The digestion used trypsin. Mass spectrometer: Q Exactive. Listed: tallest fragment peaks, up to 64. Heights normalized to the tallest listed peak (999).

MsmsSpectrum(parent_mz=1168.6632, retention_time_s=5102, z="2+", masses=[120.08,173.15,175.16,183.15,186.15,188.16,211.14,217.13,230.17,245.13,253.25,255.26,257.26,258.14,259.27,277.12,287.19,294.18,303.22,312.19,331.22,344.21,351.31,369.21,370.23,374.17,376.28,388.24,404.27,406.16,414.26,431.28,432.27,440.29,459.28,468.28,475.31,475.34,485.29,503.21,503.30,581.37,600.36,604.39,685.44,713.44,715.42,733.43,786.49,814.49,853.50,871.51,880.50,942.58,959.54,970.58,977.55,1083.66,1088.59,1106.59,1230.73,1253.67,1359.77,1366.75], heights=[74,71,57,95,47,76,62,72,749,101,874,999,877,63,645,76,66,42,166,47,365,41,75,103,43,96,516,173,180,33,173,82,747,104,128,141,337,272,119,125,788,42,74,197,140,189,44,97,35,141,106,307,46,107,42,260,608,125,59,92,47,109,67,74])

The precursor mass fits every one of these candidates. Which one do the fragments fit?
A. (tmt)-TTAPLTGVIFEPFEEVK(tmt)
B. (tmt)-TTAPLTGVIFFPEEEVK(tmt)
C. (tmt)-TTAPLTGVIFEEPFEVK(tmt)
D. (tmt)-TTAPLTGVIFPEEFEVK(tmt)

A, i.e. (tmt)-TTAPLTGVIFEPFEEVK(tmt). In terms of matched b and y ions, the counts are 20 for A, 18 for B, 18 for C and 17 for D.

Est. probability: 99%
Marked peaks: 120.08 = immonium F, 183.15 = internal PL-CO, 211.14 = internal PL, 217.13 = internal PF-CO, 230.17 = intact tag, 245.13 = internal PF, 258.14 = internal TGV, 277.12 = internal FE, 294.18 = internal PLT-H2O, 303.22 = a1, 312.19 = internal PLT, 331.22 = b1, 369.21 = internal PLTG, 374.17 = internal FEP, 376.28 = y1, 404.27 = a2, 406.16 = internal FEE, 414.26 = b2-H2O, 432.27 = b2, 468.28 = internal PLTGV, 475.31 = a3, 475.34 = y2, 485.29 = b3-H2O, 503.21 = internal EPFE, 503.30 = b3, 581.37 = internal PLTGVI, 600.36 = b4, 604.39 = y3, 685.44 = a5, 713.44 = b5, 715.42 = y4-H2O, 733.43 = y4, 786.49 = a6, 814.49 = b6, 853.50 = b7-H2O, 871.51 = b7, 880.50 = y5, 942.58 = a8, 959.54 = y6-H2O, 970.58 = b8, 977.55 = y6, 1083.66 = b9, 1088.59 = y7-H2O, 1106.59 = y7, 1230.73 = b10, 1253.67 = y8, 1359.77 = b11, 1366.75 = y9